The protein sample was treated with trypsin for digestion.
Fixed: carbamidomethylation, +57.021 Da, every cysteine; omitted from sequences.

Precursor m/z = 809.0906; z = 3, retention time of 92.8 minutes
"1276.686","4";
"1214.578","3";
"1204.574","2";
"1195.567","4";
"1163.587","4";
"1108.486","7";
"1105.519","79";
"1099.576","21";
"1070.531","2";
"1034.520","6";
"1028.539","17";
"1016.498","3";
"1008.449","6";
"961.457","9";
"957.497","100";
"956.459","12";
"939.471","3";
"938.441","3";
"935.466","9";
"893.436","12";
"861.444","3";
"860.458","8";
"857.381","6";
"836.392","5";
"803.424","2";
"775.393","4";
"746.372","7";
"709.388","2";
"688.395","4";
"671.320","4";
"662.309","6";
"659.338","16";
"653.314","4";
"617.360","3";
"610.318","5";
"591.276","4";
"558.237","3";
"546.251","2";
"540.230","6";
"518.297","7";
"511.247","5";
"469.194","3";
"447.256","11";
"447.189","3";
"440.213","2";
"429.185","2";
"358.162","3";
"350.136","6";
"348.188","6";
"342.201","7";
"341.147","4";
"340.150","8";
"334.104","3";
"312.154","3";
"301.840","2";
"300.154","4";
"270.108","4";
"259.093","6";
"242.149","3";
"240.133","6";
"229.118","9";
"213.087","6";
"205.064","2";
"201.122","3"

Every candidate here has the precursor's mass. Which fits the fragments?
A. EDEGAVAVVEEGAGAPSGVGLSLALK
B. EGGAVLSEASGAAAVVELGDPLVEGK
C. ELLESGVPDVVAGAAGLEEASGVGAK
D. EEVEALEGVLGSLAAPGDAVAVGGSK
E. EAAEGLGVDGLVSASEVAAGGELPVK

It is D, EEVEALEGVLGSLAAPGDAVAVGGSK. Tally of matched b and y ions: 0 for A, 0 for B, 1 for C, 16 for D and 0 for E.

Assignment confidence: 0.99
Peak labels: {"y11": 957.497, "y13": 1099.576, "y12": 1028.539, "b9": 956.459, "y5": 447.256, "int. EV": 229.118, "y10": 860.458, "b3-H2O": 340.150, "y6": 518.297, "b2": 259.093, "int. AAP": 240.133, "y4": 348.188, "b8": 857.381, "b5-H2O": 540.230, "int. PGDAVA": 511.247, "b12-H2O": 1195.567, "int. APGD": 341.147, "b6": 671.320, "y8": 688.395, "int. PGD": 270.108, "int. VEA": 300.154, "b6-H2O": 653.314, "int. SL": 201.122, "y7": 617.360, "b9-H2O": 938.441, "b5": 558.237, "b4-H2O": 469.194, "int. AVA": 242.149, "b3": 358.162, "int. PGDAV": 440.213, "y9": 803.424}